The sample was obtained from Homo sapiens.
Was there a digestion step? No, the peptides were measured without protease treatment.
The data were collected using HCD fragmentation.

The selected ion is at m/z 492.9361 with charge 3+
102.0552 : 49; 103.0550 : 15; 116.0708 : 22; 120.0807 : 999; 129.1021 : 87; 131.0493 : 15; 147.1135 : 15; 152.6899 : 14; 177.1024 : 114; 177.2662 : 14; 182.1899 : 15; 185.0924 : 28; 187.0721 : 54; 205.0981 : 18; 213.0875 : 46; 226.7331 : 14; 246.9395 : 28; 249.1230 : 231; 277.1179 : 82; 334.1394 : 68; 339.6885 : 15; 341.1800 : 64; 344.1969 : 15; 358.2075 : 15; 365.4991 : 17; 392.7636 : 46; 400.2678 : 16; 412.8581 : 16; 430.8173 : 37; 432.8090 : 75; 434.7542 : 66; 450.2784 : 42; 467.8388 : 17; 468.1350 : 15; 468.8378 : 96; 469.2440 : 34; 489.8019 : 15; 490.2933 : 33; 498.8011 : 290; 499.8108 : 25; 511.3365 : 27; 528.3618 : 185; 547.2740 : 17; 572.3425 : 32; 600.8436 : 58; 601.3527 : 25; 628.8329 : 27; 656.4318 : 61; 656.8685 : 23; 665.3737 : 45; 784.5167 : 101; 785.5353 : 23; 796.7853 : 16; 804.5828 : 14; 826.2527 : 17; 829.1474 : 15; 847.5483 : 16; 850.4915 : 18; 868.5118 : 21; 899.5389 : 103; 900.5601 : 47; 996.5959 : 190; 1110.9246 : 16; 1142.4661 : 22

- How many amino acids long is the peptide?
  Its length is 12 residues.

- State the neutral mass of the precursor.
  1475.786 Da, where the mass equals 3 times (m/z − 1.00728).

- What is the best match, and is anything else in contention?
  * FEGFPDKQPRKK, probability 99%

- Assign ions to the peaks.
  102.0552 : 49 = E immonium; 103.0550 : 15 = none; 116.0708 : 22 = none; 120.0807 : 999 = F immonium; 129.1021 : 87 = y1-18; 131.0493 : 15 = none; 147.1135 : 15 = y1; 152.6899 : 14 = none; 177.1024 : 114 = internal GF-28; 177.2662 : 14 = none; 182.1899 : 15 = none; 185.0924 : 28 = internal PD-28; 187.0721 : 54 = internal EG; 205.0981 : 18 = internal GF; 213.0875 : 46 = internal PD; 226.7331 : 14 = none; 246.9395 : 28 = none; 249.1230 : 231 = a2; 277.1179 : 82 = b2; 334.1394 : 68 = b3; 339.6885 : 15 = none; 341.1800 : 64 = internal PDK; 344.1969 : 15 = none; 358.2075 : 15 = none; 365.4991 : 17 = none; 392.7636 : 46 = y6^2; 400.2678 : 16 = none; 412.8581 : 16 = none; 430.8173 : 37 = none; 432.8090 : 75 = none; 434.7542 : 66 = none; 450.2784 : 42 = y7^2; 467.8388 : 17 = none; 468.1350 : 15 = none; 468.8378 : 96 = none; 469.2440 : 34 = internal PDKQ; 489.8019 : 15 = y8-18^2; 490.2933 : 33 = y8-17^2; 498.8011 : 290 = y8^2; 499.8108 : 25 = none; 511.3365 : 27 = y4-17; 528.3618 : 185 = y4; 547.2740 : 17 = none; 572.3425 : 32 = y9^2; 600.8436 : 58 = y10^2; 601.3527 : 25 = none; 628.8329 : 27 = none; 656.4318 : 61 = y5; 656.8685 : 23 = none; 665.3737 : 45 = y11^2; 784.5167 : 101 = y6; 785.5353 : 23 = none; 796.7853 : 16 = none; 804.5828 : 14 = none; 826.2527 : 17 = none; 829.1474 : 15 = none; 847.5483 : 16 = none; 850.4915 : 18 = none; 868.5118 : 21 = none; 899.5389 : 103 = y7; 900.5601 : 47 = none; 996.5959 : 190 = y8; 1110.9246 : 16 = none; 1142.4661 : 22 = none

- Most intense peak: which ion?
  The signal at m/z 120.0807 corresponds to F immonium, namely the immonium ion of phenylalanine.

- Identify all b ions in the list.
  b2 and b3.